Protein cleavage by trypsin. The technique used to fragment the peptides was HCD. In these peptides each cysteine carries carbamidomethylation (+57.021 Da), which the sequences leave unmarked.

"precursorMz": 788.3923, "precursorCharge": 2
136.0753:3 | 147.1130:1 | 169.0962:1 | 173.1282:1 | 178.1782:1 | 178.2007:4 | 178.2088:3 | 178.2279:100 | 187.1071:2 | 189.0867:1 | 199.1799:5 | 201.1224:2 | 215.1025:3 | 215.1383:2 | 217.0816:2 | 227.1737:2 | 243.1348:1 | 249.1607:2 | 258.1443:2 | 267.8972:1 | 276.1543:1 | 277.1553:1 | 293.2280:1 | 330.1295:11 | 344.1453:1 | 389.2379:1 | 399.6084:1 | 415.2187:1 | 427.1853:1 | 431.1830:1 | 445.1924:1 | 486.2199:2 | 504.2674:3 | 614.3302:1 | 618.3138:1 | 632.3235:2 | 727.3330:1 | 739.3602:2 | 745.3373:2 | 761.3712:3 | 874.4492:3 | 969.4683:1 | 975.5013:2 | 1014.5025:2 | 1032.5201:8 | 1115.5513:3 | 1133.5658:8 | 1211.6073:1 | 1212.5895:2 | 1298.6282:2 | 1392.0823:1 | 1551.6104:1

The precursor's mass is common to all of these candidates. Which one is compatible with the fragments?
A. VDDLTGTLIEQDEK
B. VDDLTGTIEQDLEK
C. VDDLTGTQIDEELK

(B)

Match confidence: 99%
Assigned peaks: b3 (330.1295), y10 (1133.5658), y9 (1032.5201), b2 (215.1025), y6 (761.3712), y7 (874.4492), y10-H2O (1115.5513), y4 (504.2674), a2 (187.1071), y2-H2O (258.1443), y5 (632.3235), internal IEQD (486.2199), y8 (975.5013), y9-H2O (1014.5025), y1 (147.1130), internal DDLT (445.1924), y2 (276.1543), y3 (389.2379), internal DDL (344.1453)